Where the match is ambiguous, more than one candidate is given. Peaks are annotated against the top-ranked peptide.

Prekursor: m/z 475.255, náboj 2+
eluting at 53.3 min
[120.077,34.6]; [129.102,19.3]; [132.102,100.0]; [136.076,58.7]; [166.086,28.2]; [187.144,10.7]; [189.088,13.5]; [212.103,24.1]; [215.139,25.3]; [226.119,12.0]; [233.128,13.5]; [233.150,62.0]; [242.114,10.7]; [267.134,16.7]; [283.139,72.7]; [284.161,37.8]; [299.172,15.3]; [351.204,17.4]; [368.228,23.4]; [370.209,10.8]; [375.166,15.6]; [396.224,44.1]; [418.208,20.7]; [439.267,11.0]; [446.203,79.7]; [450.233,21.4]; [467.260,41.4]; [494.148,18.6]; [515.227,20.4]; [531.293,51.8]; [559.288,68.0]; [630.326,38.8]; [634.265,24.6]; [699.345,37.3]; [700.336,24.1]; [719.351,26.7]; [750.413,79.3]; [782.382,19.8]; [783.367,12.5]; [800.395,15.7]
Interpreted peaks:
132.102,y1
233.150,y2
375.166,b3
446.203,b4
559.288,b5
630.326,b6
215.139,y2-H2O
699.345,b7-H2O
700.336,b7-NH3
800.395,b8-H2O
233.128,a2
418.208,a4
531.293,a5
189.088,internal-ST
212.103,internal-PN
283.139,internal-PNA
299.172,internal-NAI
370.209,internal-NAIA
396.224,internal-PNAI
467.260,internal-PNAIA
136.076,immonium Y
Sequence: YPNAIASTL, probability 0.99
Modified residues: none; Calculated monoisotopic mass: 948.4916 Da; Matched intensity: 65%; Bond coverage: 6 of 8; Organism: Homo sapiens; Neutral mass: 948.495 Da

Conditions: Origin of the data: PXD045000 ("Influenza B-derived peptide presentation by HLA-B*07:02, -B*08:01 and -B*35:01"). The biological source of the sample is Homo sapiens. Experimental condition: strain: C1R.B*35:01; material: B-lymphoblastoid cells; genotype: transfected with HLA-B*35:01; treatment: uninfected; extract: HLA class I peptides immunopurified with W6/32 antibody; fraction: pool 8. Peptides analyzed as is, no protease digest. The mass spectrometer was Q Exactive.